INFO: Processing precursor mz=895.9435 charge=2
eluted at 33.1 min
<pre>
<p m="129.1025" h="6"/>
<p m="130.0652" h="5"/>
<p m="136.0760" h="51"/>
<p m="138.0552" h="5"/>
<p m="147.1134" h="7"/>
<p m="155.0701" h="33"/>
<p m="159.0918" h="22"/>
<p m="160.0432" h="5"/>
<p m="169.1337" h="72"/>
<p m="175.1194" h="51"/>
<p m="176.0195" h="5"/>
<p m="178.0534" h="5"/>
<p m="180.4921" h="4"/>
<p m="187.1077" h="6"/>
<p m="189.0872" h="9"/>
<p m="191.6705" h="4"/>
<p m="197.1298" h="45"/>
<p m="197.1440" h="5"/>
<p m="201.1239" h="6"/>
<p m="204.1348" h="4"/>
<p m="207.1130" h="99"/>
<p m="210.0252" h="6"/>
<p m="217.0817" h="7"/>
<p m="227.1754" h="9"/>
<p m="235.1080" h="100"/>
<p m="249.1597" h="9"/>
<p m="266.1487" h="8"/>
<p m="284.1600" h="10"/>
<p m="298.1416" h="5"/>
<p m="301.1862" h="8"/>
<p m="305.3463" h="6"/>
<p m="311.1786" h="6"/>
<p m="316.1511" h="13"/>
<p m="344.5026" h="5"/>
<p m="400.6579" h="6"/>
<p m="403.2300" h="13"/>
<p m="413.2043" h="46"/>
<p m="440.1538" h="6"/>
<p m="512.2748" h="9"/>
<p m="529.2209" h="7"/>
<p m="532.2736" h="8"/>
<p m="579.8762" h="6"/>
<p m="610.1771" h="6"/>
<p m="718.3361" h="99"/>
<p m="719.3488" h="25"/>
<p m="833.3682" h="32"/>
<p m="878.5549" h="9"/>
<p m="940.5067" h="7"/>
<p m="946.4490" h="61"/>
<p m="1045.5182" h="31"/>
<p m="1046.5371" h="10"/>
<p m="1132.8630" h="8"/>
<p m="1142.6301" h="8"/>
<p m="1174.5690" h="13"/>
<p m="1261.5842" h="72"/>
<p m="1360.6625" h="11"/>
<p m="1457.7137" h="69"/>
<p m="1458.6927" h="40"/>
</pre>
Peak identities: 136.0760: imm Y, 169.1337: internal VP-CO, 175.1194: y1, 187.1077: internal VS, 189.0872: internal SE-CO, 197.1298: internal VP, 207.1130: a2, 217.0817: internal SE, 235.1080: b2, 266.1487: internal PVS-H2O, 284.1600: internal PVS, 298.1416: internal VSE-H2O, 316.1511: internal VSE, 403.2300: y3, 413.2043: internal PVSE, 512.2748: internal PVSEV, 532.2736: y4, 718.3361: y6, 833.3682: y7, 940.5067: b9-H2O, 946.4490: y8, 1045.5182: y9, 1174.5690: y10, 1261.5842: y11, 1360.6625: y12, 1457.7137: y13
Plausible peptides:
  AYVPVSEVLDGEEIDR 99%
Mods: none; Precursor error: -0.5 ppm; Explained intensity: 76%; Backbone bonds with an ion: 12 of 15; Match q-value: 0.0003; Order taken from the database: A1-Y2, G11-E12, I14-D15

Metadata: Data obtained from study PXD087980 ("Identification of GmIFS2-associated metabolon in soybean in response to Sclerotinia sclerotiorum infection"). This sample is of Glycine max origin. Experimental condition: strain: Williams 82; material: stem; genotype: GmIFS2-YFP transgenic; treatment: Sclerotinia sclerotiorum infection; extract: anti-GFP co-immunoprecipitation. Proteolysis was carried out with trypsin. Analysis was carried out on Q Exactive.